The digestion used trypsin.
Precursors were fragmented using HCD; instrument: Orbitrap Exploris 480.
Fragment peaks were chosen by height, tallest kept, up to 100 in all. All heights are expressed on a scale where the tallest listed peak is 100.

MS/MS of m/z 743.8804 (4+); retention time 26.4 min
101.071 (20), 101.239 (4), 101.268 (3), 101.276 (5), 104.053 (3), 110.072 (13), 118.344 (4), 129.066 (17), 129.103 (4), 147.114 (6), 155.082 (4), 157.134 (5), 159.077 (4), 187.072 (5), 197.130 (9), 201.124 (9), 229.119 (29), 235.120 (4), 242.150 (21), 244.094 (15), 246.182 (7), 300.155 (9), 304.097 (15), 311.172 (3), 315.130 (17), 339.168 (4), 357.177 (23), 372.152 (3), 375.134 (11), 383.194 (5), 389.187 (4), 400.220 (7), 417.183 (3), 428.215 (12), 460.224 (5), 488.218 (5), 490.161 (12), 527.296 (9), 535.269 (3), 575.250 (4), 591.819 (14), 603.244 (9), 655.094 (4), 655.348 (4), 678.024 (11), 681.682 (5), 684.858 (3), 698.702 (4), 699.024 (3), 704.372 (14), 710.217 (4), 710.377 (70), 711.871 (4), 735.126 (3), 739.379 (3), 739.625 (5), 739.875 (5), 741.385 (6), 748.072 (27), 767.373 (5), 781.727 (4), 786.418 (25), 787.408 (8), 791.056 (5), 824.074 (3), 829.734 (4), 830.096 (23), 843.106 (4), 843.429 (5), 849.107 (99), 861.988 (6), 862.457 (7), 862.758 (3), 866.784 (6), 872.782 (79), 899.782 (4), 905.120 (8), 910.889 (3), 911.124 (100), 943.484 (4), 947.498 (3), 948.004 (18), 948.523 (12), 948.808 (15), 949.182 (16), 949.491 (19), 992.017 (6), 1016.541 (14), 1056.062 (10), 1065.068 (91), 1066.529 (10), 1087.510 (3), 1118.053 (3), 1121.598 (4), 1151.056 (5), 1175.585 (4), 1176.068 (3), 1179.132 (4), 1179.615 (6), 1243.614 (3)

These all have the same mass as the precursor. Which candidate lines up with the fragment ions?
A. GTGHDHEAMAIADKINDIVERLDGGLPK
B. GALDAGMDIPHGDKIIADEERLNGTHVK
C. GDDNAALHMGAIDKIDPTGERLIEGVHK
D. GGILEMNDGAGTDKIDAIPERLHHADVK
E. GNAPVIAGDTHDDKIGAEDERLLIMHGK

GALDAGMDIPHGDKIIADEERLNGTHVK, labeled B. b and y ions matched to peaks: 2 for A, 27 for B, 1 for C, 2 for D and 2 for E.

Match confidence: almost certain, 99%
Assigned peaks:
  101.071 a_2
  104.053 immonium M
  110.072 immonium H
  129.066 b_2
  129.103 y_1-H2O
  147.114 y_1
  159.077 internal GT
  187.072 internal DA
  201.124 internal LD-CO
  229.119 internal LD
  235.120 internal PH
  242.150 b_3
  244.094 internal DAG
  246.182 y_2
  300.155 internal ALD
  304.097 internal GMD
  339.168 b_4-H2O
  357.177 b_4
  375.134 internal DAGM
  400.220 a_5
  417.183 internal GMDI
  428.215 b_5
  460.224 b_14 3+
  527.296 y_9 2+
  591.819 y_10 2+
  655.348 y_6
  678.024 y_18 3+
  684.858 y_12 2+
  710.377 y_19 3+
  711.871 y_26 4+
  739.379 p-H2O 4+
  739.625 p-NH3 4+
  739.875 p-NH3 4+ isotope
  741.385 y_13 2+
  748.072 y_20 3+
  786.418 y_21 3+
  830.096 y_22 3+
  849.107 y_23 3+
  861.988 y_15 2+
  872.782 y_24 3+
  911.124 y_25 3+
  948.004 y_17 2+
  948.808 y_26 3+
  1016.541 y_18 2+
  1056.062 y_19-H2O 2+
  1065.068 y_19 2+
  1121.598 y_20 2+
  1151.056 b_22-NH3 2+
  1179.132 y_21 2+